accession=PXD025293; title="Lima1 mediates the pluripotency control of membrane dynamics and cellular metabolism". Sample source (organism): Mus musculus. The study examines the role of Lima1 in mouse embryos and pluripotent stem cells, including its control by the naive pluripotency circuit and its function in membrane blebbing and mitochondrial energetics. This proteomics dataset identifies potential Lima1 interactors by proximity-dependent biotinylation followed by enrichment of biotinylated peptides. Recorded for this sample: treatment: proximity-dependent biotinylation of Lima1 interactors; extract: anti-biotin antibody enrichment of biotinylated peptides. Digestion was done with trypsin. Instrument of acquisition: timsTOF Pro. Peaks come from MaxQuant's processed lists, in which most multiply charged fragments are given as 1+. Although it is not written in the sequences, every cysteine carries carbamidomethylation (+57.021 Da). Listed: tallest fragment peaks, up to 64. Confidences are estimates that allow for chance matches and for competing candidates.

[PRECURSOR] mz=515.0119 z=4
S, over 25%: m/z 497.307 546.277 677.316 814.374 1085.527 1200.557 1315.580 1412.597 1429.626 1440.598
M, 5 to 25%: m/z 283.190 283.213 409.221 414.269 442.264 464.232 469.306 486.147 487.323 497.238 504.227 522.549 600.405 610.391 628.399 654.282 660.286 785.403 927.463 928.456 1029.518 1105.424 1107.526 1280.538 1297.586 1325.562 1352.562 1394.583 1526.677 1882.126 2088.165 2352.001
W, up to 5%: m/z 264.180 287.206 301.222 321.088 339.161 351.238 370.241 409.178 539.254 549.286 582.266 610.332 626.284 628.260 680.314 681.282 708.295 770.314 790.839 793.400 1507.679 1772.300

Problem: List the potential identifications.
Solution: KVSVTINDDGTLHMHFSR, very strong

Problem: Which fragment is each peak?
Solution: 814.374 y6; 677.316 y5; 546.277 y4; 1085.527 y9; 1315.580 y11; 1429.626 y12; 1200.557 y10; 1412.597 y12-NH3; 497.307 b5-H2O; 610.391 b6-H2O; 628.399 b6; 1029.518 b10; 414.269 b4; 600.405 a6; 927.463 y7; 409.221 y3; 464.232 y7++; 660.286 y5-NH3; 339.161 y5++; 287.206 a3

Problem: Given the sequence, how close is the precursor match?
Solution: Since the calculated m/z is 515.0113, the error works out to +1.2 ppm.

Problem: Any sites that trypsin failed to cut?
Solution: Yes, 1; the enzyme did not cut after K1.